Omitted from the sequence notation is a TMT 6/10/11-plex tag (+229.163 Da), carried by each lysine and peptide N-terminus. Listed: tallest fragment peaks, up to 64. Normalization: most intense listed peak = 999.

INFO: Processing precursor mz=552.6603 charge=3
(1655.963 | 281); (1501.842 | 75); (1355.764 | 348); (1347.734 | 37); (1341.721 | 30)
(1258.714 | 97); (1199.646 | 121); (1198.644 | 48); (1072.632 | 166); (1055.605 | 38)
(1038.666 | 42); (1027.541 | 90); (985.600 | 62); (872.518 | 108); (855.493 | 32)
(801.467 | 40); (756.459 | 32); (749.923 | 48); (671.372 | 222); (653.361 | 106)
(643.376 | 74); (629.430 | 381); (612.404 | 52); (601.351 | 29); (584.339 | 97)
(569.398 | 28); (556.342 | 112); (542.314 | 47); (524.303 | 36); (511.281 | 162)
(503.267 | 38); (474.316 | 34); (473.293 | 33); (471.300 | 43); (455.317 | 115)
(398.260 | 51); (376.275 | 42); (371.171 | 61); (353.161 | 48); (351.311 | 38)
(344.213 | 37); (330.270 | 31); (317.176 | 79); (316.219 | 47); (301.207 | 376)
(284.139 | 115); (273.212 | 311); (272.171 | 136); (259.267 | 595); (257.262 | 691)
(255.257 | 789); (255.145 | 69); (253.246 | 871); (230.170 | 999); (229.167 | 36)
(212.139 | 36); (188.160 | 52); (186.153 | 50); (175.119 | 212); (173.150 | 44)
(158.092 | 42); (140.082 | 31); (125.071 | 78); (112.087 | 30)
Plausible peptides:
1. APWSIQDKPR (confidence 0.99)
Mods: only the fixed ones | Calculated monoisotopic mass: 1654.9561 Da | Share of listed intensity explained: 50% | Cleavages seen: 8 of 9 | Measured neutral mass: 1654.959 Da
Assigned peaks: 112.087 imm(R-17), 158.092 y1-17, 175.119 y1, 230.170 whole tag, 255.145 y2-17, 272.171 y2, 273.212 a1, 301.207 b1, 353.161 int PWS-18, 371.171 int PWS, 398.260 b2, 556.342 a3, 584.339 b3, 601.351 int QDK, 612.404 y3-17, 629.430 y3, 643.376 a4, 653.361 b4-18, 671.372 b4, 855.493 y5-17, 872.518 y5, 985.600 y6, 1027.541 b7, 1055.605 y7-17, 1072.632 y7, 1258.714 y8, 1355.764 y9, 1655.963 parent

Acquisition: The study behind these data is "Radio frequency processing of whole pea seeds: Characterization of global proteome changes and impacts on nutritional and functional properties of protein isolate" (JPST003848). The sample analysed here came from Lathyrus oleraceus subsp. oleraceus. Experimental condition: material: seed protein isolate. The proteins had been digested by trypsin. Instrument | Q Exactive.